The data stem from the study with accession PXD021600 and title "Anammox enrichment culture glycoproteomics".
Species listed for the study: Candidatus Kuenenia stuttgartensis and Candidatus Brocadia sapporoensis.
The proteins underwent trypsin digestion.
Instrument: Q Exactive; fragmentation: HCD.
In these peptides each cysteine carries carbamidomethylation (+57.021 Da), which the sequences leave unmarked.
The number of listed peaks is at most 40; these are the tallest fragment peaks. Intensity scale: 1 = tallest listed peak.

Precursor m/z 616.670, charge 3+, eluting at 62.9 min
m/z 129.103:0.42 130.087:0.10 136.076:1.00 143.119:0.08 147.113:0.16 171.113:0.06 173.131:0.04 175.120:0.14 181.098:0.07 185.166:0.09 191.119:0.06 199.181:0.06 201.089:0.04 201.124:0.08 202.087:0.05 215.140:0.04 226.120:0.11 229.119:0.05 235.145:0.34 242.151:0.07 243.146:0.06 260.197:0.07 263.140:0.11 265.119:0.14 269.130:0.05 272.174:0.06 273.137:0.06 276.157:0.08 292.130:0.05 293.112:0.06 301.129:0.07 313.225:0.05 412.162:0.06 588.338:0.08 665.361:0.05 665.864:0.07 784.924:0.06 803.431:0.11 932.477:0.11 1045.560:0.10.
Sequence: VYQGINKLESQAEQLK - highly likely
Modifications: none | Monoisotopic mass: 1846.9789 Da | Intensity explained: 62% | Cleavages seen: 5 of 15 | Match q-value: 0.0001 | Protein: Putative hydroxylamine oxidoreductase hao (hao, Q1Q5N7) | Residues: 522-537 | Species: Kuenenia stuttgartiensis | Neutral mass: 1846.988 Da
Peak labels:
m/z 129.103:0.42 [y1-H2O] 130.087:0.10 [y1-NH3] 136.076:1.00 [imm(Y)] 143.119:0.08 [internal-GI-CO] 147.113:0.16 [y1] 171.113:0.06 [internal-GI] 173.131:0.04 [?] 175.120:0.14 [?] 181.098:0.07 [?] 185.166:0.09 [?] 191.119:0.06 [?] 199.181:0.06 [?] 201.089:0.04 [internal-AE] 201.124:0.08 [?] 202.087:0.05 [?] 215.140:0.04 [?] 226.120:0.11 [?] 229.119:0.05 [?] 235.145:0.34 [a2] 242.151:0.07 [internal-QL] 243.146:0.06 [internal-NK] 260.197:0.07 [y2] 263.140:0.11 [b2] 265.119:0.14 [?] 269.130:0.05 [?] 272.174:0.06 [?] 273.137:0.06 [?] 276.157:0.08 [?] 292.130:0.05 [internal-YQ] 293.112:0.06 [?] 301.129:0.07 [?] 313.225:0.05 [?] 412.162:0.06 [?] 588.338:0.08 [y5] 665.361:0.05 [?] 665.864:0.07 [?] 784.924:0.06 [y14-NH3^2] 803.431:0.11 [?] 932.477:0.11 [y8] 1045.560:0.10 [?].